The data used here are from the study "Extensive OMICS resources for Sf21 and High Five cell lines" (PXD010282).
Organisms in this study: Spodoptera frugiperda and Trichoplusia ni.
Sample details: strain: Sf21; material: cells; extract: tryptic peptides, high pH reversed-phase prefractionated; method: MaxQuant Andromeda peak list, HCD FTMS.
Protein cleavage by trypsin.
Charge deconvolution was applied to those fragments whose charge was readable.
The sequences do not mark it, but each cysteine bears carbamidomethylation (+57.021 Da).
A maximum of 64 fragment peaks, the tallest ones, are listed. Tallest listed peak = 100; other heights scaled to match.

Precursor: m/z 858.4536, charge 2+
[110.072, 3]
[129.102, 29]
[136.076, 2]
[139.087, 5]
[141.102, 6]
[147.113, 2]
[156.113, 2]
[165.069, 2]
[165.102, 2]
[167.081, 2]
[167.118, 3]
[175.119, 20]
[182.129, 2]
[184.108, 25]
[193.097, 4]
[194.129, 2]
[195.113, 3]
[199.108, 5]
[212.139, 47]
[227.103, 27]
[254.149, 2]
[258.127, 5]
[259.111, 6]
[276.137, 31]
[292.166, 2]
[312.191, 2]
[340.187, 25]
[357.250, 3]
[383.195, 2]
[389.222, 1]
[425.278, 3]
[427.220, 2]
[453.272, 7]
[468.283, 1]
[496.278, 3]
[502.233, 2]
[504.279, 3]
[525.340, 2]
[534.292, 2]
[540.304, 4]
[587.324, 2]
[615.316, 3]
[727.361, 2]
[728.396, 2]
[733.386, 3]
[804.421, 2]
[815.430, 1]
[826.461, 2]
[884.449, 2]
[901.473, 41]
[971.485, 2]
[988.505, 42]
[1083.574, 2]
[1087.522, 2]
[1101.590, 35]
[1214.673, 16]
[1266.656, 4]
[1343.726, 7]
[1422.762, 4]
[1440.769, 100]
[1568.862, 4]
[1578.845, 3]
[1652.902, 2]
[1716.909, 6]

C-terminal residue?
Arginine, i.e. R.

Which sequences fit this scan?
1) M(+15.99)KPEILSPATQTLDR, probability 0.99

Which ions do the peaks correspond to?
175.12 (y1), 199.11 (int. PE-CO), 212.14 (b2-CH4SO), 227.10 (int. PE), 258.13 (b2-H2O), 259.11 (b2-NH3), 276.14 (b2), 340.19 (int. PEI), 453.27 (int. PEIL), 468.28 (int. KPEI), 502.23 (b4), 504.28 (y4), 540.30 (int. PEILS), 587.32 (a5), 615.32 (b5), 728.40 (b6), 733.39 (y6), 804.42 (y7), 815.43 (b7), 884.45 (y8-NH3), 901.47 (y8), 971.49 (y9-NH3), 988.51 (y9), 1083.57 (y10-H2O), 1101.59 (y10), 1214.67 (y11), 1343.73 (y12), 1422.76 (y13-H2O), 1440.77 (y13), 1568.86 (y14)

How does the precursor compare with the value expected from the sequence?
The theoretical m/z is 858.4535, which gives an error of +0.2 ppm.

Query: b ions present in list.
b2, b4, b5, b6 and b7.

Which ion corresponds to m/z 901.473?
Identity of m/z 901.473: y8 - the last 8 residues (PATQTLDR), charge 1+.